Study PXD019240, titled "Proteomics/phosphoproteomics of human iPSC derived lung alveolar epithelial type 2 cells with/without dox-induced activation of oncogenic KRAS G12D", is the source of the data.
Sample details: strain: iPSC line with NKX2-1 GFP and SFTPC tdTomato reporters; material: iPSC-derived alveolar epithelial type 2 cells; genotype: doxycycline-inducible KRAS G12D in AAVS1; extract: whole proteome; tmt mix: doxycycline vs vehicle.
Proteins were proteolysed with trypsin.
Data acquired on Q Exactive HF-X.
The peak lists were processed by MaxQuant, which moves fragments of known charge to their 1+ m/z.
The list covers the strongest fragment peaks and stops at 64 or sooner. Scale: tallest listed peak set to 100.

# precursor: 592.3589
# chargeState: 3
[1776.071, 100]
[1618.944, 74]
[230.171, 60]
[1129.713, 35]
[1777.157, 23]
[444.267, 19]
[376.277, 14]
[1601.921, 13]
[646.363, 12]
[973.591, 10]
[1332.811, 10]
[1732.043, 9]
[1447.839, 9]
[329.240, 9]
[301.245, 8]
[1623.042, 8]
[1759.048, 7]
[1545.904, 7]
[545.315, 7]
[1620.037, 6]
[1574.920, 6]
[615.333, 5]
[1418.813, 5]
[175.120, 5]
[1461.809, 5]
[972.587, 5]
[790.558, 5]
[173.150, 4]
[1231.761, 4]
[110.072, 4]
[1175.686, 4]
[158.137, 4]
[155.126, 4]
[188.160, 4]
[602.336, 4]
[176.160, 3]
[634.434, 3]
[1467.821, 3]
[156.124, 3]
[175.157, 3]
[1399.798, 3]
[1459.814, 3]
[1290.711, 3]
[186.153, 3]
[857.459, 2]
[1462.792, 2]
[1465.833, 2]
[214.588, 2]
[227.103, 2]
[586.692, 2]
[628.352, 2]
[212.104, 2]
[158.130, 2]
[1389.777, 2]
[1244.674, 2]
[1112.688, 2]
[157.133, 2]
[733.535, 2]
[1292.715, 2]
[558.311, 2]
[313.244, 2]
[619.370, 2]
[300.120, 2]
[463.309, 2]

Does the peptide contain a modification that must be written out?
Yes. Mods: a TMT 6/10/11-plex tag on the N-terminus, a TMT 6/10/11-plex tag on K9 and a TMT 6/10/11-plex tag on K10.

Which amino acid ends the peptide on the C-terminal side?
Lysine [K].

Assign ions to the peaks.
376.277: y1
733.535: y2
790.558: y3
1129.713: y6
329.240: b1
444.267: b2
545.315: b3
646.363: b4
857.459: b6
1399.798: b9
1112.688: y6-NH3
628.352: b4-H2O
301.245: a1
586.692: precursor-NH3 3+
230.171: intact tag

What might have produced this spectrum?
(+229.16)-VDTTPNQGK(+229.16)K(+229.16)
ID confidence: firm

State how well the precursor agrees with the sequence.
The m/z should be 592.3592 in theory, so the error is -0.5 ppm.

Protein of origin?
Ribosome-binding protein 1 (RRBP1, Q9P2E9), residues 272 to 281.

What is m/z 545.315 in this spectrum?
The peak at m/z 545.315 is assigned to b3, which represents the first 3 residues (VDT), charge 1+.